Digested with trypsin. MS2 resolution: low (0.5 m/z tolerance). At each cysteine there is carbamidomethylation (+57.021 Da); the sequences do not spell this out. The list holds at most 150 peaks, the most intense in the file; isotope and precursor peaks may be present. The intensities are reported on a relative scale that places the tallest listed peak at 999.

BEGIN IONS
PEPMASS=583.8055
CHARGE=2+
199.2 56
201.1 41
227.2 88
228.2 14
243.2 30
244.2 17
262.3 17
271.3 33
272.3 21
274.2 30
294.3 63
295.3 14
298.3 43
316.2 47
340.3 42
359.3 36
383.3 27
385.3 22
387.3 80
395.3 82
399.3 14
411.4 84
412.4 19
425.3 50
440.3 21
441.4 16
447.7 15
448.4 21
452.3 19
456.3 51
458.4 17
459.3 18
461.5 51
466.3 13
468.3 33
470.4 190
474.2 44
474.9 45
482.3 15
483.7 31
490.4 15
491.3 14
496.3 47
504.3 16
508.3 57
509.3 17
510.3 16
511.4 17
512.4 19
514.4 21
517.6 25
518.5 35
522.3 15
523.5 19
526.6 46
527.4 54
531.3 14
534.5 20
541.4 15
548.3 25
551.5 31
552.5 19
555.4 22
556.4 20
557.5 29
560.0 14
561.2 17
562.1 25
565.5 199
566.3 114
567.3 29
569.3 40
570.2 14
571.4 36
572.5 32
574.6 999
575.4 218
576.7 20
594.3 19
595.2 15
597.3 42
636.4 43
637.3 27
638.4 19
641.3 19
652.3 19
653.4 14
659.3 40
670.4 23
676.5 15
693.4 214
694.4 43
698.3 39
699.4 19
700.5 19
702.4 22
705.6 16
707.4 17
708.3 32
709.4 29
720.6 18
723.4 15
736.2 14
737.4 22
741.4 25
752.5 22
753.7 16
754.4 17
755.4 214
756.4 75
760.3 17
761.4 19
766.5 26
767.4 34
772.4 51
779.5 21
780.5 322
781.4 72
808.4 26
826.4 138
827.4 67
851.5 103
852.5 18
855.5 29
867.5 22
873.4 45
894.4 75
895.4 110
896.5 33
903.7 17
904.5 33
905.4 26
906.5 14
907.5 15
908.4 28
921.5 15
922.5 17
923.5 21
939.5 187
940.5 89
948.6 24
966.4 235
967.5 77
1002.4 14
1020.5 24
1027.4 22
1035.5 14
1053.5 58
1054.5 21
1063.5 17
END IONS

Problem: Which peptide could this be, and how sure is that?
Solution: LSDASGQLTFK
Confidence: almost certain, 99%
Runners-up: none

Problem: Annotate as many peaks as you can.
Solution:
- 574.6: precursor-H2O^2+
- 780.5: y7
- 966.4: y9
- 693.4: y6
- 755.4: b8-NH3
- 851.5: y8
- 395.3: y3
- 387.3: b4
- 967.5: y9 iso1
- 756.4: b8-NH3 iso1
- 781.4: y7 iso1
- 294.3: y2
- 1053.5: y10
- 508.3: y4
- 772.4: b8
- 456.3: b5-H2O
- 316.2: b3
- 873.4: b9
- 474.2: b5
- 694.4: y6 iso1
- 636.4: y5
- 298.3: b3-H2O
- 201.1: b2
- 659.3: b7
- 359.3: a4
- 855.5: b9-H2O
- 948.6: y9-H2O
- 1020.5: b10
- 1054.5: y10 iso1
- 852.5: y8 iso1
- 509.3: y4 iso1

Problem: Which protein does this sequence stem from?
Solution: Actin-modulator (A0A8W8M5G4), residues 279 to 289; number of other genes with the same peptide: 4.

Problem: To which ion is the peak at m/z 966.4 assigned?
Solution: m/z: 966.4 | Ion: y9 | Description: the last 9 residues (DASGQLTFK), charge 1+

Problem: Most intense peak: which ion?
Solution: Ion precursor-H2O^2+ is the peak at m/z 574.6: the whole peptide after loss of water.